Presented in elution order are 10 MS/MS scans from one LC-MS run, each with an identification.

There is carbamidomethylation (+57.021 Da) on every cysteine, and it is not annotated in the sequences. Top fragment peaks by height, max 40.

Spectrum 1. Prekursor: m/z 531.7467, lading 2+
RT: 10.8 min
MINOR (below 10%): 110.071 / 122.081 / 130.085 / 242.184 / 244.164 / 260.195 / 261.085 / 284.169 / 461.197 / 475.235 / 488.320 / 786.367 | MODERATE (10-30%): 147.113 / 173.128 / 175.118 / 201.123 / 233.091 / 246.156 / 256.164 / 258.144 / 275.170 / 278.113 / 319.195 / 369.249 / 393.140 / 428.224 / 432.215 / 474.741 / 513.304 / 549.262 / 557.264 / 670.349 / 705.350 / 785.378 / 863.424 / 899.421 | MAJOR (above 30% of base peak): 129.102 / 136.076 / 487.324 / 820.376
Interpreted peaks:
110.071: imm H
129.102: y1-H2O
130.085: y1-NH3
136.076: imm Y
147.113: y1
261.085: b2-NH3
278.113: b2
284.169: y2
393.140: b3
428.224: y4
557.264: y5
670.349: y6
785.378: y7
899.421: y8
Top candidate: YNDLEGSHK
Posterior probability: 0.99
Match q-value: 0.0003
Order taken from the database: G6-S7

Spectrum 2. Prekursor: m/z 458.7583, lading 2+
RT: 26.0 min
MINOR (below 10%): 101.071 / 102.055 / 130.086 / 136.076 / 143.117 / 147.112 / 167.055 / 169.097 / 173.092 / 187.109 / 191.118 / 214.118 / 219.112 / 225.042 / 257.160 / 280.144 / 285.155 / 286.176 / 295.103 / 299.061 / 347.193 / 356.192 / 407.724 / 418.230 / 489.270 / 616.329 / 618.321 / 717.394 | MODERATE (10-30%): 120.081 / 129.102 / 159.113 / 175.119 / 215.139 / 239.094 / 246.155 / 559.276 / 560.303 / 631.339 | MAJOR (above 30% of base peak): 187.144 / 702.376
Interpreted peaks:
102.055: imm E
129.102: y1-H2O
130.086: y1-NH3
147.112: y1
187.144: a2
214.118: int(AAA)
215.139: b2
285.155: int(AAAA)
286.176: b3
347.193: y3
418.230: y4
489.270: y5
560.303: y6
631.339: y7
702.376: y8
Top candidate: TLAAAAAAEK
Posterior probability: 0.99
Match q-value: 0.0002
Order taken from the database: T1-L2, A8-E9

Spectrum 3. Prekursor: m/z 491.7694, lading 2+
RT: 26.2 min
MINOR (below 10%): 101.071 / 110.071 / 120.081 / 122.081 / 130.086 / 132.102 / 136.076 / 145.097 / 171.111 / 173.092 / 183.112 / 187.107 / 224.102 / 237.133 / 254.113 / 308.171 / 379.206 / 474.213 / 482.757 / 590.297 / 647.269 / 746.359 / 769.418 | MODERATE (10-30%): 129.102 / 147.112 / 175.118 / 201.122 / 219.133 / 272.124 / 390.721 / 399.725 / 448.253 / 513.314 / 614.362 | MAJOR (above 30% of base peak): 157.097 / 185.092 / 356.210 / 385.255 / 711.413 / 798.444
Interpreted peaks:
101.071: imm Q
157.097: a2
175.118: y1
185.092: b2
254.113: b3-H2O
272.124: b3
356.210: y6++
385.255: y3
390.721: y7-H2O++
399.725: y7++
448.253: y8++
513.314: y4
614.362: y5
711.413: y6
798.444: y7
Top candidate: SPSPTQPIR
Posterior probability: 0.99
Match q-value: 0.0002
Order taken from the database: P7-I8

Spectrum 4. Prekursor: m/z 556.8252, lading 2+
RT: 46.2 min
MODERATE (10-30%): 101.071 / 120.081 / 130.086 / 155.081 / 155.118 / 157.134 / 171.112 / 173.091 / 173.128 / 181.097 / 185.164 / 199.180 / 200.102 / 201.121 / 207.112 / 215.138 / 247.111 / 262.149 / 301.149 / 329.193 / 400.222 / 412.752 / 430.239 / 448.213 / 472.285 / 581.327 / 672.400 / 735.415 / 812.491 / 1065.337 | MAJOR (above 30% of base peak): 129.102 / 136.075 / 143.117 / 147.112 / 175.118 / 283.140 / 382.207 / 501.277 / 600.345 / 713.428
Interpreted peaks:
101.071: a2
143.117: int(VA-CO)
155.081: int(PG)
171.112: int(VA)
173.091: int(AT)
173.128: int(TV-CO)
175.118: y1
200.102: b3
201.121: int(TV)
283.140: b4-H2O
301.149: b4
329.193: y3
382.207: b5-H2O
400.222: b5
430.239: y4
501.277: y5
600.345: y6
713.428: y7
812.491: y8
Top candidate: AGATVIVATPGR
Posterior probability: 0.99
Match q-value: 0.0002
Organism: Marchantia polymorpha
Order taken from the database: A1-A3, P10-G11

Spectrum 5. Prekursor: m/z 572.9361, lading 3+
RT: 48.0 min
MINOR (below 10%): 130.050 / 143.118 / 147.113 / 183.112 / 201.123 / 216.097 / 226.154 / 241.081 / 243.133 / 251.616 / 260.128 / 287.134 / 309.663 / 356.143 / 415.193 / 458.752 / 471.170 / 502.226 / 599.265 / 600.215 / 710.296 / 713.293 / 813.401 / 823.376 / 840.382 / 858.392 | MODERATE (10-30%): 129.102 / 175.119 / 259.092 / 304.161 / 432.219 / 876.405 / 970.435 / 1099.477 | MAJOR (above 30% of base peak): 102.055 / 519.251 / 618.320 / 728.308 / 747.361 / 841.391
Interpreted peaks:
102.055: imm E
175.119: y1
216.097: int(SQ)
226.154: b2
241.081: int(EE-H2O)
243.133: int(EL)
251.616: y4-NH3++
259.092: int(EE)
260.128: y4++
287.134: y2-NH3
304.161: y2
309.663: y5++
356.143: b6-NH3++
415.193: y3-NH3
432.219: y3
471.170: int(PEED)
502.226: y4-NH3
519.251: y4
599.265: b5
600.215: int(PEEDE)
618.320: y5
710.296: b6-H2O
713.293: int(PEEDEL)
728.308: b6
747.361: y6
813.401: a7
823.376: b7-H2O
841.391: b7
858.392: y7-H2O
876.405: y7
970.435: b8
1099.477: b9
Top candidate: KPEEDELEEVSQER
Posterior probability: 0.99
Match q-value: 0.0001
Organism: Marchantia polymorpha
Order taken from the database: K1-P2, E3-D5

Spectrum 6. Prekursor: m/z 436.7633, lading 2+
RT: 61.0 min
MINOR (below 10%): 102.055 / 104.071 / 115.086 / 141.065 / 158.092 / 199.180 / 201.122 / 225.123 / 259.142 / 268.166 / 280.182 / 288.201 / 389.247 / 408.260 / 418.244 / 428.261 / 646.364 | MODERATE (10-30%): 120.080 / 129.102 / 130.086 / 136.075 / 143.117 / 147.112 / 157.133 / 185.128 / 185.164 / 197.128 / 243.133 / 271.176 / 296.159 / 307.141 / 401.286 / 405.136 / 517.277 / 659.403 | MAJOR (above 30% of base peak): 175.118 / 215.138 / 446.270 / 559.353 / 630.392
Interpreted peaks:
102.055: a1
157.133: int(LA-CO)
158.092: y1-NH3
175.118: y1
185.128: int(LA)
215.138: a2
225.123: b2-H2O
243.133: b2
271.176: y2-NH3
280.182: y5++
288.201: y2
296.159: b3-H2O
389.247: y3
428.261: y4-H2O
446.270: y4
559.353: y5
630.392: y6
Top candidate: ELALGTLR
Posterior probability: 0.99
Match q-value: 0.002
Order taken from the database: E1-L2

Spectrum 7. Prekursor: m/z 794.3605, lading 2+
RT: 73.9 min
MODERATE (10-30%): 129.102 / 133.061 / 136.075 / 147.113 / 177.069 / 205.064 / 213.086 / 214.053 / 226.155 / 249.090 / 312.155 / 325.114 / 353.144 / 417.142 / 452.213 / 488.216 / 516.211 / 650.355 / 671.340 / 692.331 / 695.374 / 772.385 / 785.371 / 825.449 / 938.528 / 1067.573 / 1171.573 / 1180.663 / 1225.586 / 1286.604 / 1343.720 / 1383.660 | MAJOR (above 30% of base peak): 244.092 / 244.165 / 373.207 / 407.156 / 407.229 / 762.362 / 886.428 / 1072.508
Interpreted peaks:
129.102: y1-H2O
136.075: imm Y
147.113: y1
177.069: a2
205.064: b2
213.086: int(PD)
226.155: y2-H2O
244.165: y2
312.155: int(PDV)
353.144: b4-CH4SO
407.229: y3
417.142: b4
452.213: b5-CH4SO
488.216: a5
516.211: b5
671.340: y5
692.331: y11++
762.362: precursor-CH4SO++
772.385: y6
886.428: y7
1072.508: y8
1171.573: y9
1286.604: y10
1383.660: y11
Top candidate: M(+15.99)GPDVWNTTYYPK
Posterior probability: 0.99
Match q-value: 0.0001
Order taken from the database: M1-G2, T9-Y10

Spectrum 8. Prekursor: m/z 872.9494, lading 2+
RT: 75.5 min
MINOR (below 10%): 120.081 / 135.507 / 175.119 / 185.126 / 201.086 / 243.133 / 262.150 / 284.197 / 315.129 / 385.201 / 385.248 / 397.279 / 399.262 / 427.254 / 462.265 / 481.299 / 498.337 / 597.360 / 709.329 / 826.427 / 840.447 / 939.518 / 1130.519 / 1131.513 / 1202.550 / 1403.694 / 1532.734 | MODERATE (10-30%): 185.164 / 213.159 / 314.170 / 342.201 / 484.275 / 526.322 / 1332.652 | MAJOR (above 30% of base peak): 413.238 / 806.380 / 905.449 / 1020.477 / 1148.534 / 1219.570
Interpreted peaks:
175.119: y1
185.126: int(AI)
185.164: a2
201.086: int(EA)
213.159: b2
243.133: int(LE)
262.150: y2
314.170: int(LEA)
315.129: int(AQD)
342.201: b3
413.238: b4
427.254: int(LEAI)
462.265: y4
526.322: b5
597.360: b6
709.329: y6
806.380: y7
840.447: b8
905.449: y8
939.518: b9
1020.477: y9
1130.519: y10-H2O
1131.513: y10-NH3
1148.534: y10
1202.550: y11-NH3
1219.570: y11
1332.652: y12
1403.694: y13
1532.734: y14
Top candidate: VLEAIAQDVPSCSISR
Posterior probability: 0.99
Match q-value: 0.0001
Order taken from the database: V1-L2, S11-C12, S13-I14

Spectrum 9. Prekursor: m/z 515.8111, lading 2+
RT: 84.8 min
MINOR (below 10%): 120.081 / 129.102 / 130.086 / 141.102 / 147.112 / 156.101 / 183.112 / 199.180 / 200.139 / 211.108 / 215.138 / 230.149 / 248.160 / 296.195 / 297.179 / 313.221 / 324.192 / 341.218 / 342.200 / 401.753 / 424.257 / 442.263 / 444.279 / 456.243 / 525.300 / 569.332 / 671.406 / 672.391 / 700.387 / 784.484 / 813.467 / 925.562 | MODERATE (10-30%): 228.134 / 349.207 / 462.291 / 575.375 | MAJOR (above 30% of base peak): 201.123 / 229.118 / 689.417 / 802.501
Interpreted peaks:
129.102: y1-H2O
130.086: y1-NH3
147.112: y1
200.139: int(IN-CO)
201.123: a2
211.108: b2-H2O
215.138: int(LT)
228.134: int(IN)
229.118: b2
230.149: y2-H2O
248.160: y2
324.192: b3-H2O
341.218: int(LIN)
342.200: b3
349.207: y3
401.753: y7++
442.263: int(NILT)
444.279: y4-H2O
456.243: b4
462.291: y4
569.332: b5
575.375: y5
671.406: y6-H2O
672.391: y6-NH3
689.417: y6
784.484: y7-H2O
802.501: y7
Top candidate: DLINILTTK
Posterior probability: 0.99
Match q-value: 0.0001
Organism: Marchantia polymorpha
Order taken from the database: D1-L2

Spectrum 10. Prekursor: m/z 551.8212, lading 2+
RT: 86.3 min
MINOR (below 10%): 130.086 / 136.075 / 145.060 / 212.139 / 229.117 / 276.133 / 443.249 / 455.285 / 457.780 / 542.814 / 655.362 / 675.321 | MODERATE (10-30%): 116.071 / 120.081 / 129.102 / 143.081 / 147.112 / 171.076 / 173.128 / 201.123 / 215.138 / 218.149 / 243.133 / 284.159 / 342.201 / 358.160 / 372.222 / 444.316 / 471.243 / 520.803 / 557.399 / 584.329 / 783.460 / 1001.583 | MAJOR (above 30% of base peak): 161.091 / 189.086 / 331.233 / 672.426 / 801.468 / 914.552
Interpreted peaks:
129.102: y1-H2O
130.086: y1-NH3
147.112: y1
161.091: a2
171.076: b2-H2O
189.086: b2
201.123: y2-NH3
215.138: int(LE-CO)
218.149: y2
229.117: int(DL)
243.133: int(LE)
284.159: b3-H2O
331.233: y3
342.201: int(DLL)
358.160: int(LED)
444.316: y4
455.285: int(DLLL)
457.780: y8++
471.243: int(LEDL)
542.814: precursor-H2O++
557.399: y5
672.426: y6
783.460: y7-H2O
801.468: y7
914.552: y8
1001.583: y9
Top candidate: TSLEDLLLAK
Posterior probability: 0.99
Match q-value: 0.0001
Order taken from the database: none

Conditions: Taxonomy: Marchantia polymorpha. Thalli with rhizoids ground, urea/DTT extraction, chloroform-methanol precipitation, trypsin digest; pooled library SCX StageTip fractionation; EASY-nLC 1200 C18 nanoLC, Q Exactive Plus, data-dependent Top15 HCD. The sample: run type: fraction series; material: thallus with rhizoids; pooled conditions: Tak-1, Tak-2, Mpfer-1, Mpmri-1; extract: strong cation exchange fractionation; fraction: SCX fraction 6. Enzymatic digestion was performed using trypsin. Fragmentation: HCD; instrument: Q Exactive Plus.